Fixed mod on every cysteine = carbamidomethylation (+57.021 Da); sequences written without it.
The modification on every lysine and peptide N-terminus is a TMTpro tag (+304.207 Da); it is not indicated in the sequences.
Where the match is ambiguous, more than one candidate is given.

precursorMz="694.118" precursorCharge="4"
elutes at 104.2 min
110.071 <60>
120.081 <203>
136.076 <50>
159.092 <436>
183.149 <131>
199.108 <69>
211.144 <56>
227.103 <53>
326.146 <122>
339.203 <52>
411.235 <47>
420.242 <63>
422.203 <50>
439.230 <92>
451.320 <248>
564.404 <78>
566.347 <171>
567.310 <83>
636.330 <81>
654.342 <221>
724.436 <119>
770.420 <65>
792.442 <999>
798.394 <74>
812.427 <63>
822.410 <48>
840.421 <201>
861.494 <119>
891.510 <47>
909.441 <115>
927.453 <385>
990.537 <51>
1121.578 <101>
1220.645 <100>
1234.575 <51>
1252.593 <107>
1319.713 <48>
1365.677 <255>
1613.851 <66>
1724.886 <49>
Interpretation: DFSWSPGGNIIAFWVPEDK [0.99]
Mods: only the fixed ones
Molecular formula: C119[13C]14H191N25[15N]4O35
Intensity explained: 76%
Species: Rattus norvegicus
Order not shown by the fragments: P6-N9, I11-W14, P16-E17
Peak labels:
* 451.320 = y1
* 566.347 = y2
* 792.442 = y4
* 891.510 = y5
* 420.242 = b1
* 567.310 = b2
* 654.342 = b3
* 840.421 = b4
* 927.453 = b5
* 1252.593 = b9
* 1365.677 = b10
* 636.330 = b3-H2O
* 822.410 = b4-H2O
* 909.441 = b5-H2O
* 1234.575 = b9-H2O
* 812.427 = a4
* 199.108 = internal PE-CO
* 227.103 = internal PE
* 326.146 = internal PGGN
* 439.230 = internal PGGNI
* 120.081 = imm F
* 159.092 = imm W

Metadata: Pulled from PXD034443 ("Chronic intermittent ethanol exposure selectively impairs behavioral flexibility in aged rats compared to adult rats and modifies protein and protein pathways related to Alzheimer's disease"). Taxonomy: Rattus norvegicus. Recorded for this sample: material: hippocampus; time: young adult (8 weeks old at start); tmt mix: ethanol gavage and water gavage rats; fraction: 12. Digestion of the proteins employed trypsin. MS used: Q Exactive HF.